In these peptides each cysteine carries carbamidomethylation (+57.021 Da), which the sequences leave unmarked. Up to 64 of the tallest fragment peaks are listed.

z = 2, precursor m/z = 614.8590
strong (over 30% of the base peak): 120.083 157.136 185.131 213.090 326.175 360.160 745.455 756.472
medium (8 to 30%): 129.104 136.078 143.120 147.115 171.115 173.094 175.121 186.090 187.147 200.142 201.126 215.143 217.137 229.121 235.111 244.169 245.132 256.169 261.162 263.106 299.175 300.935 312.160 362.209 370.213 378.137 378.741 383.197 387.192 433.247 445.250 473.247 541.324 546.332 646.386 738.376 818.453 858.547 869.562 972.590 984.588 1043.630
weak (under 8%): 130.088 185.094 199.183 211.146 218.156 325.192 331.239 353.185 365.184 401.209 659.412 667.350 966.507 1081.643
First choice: FPDLPIIATGGK
Reliability: firm, 99%
Bond coverage: 10 of 11
Protein's organism: Brochothrix thermosphacta
Matched peaks:
* 756.472 = y8
* 120.083 = Imm-F
* 360.160 = b3
* 326.175 = internal-PDL
* 541.324 = y11²⁺
* 984.588 = y10
* 217.137 = a2
* 445.250 = a4
* 129.104 = y1-H2O
* 473.247 = b4
* 433.247 = y5
* 546.332 = y6
* 362.209 = y4
* 147.115 = y1
* 245.132 = b2
* 869.562 = y9
* 378.741 = y8²⁺
* 261.162 = y3
* 1081.643 = y11
* 130.088 = y1-NH3
* 659.412 = y7
Another precursor seems to contribute: AIANIVSEVIAK (2+), giving b2 185.131, b3 256.169, y3 331.239, b4 370.213, y6 646.386, y7 745.455, y8 858.547, y9 972.590, y10 1043.630

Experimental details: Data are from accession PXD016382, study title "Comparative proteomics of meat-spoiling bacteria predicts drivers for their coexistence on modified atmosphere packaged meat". Enzymatic digestion was performed using trypsin. Setup: Q Exactive HF-X, HCD.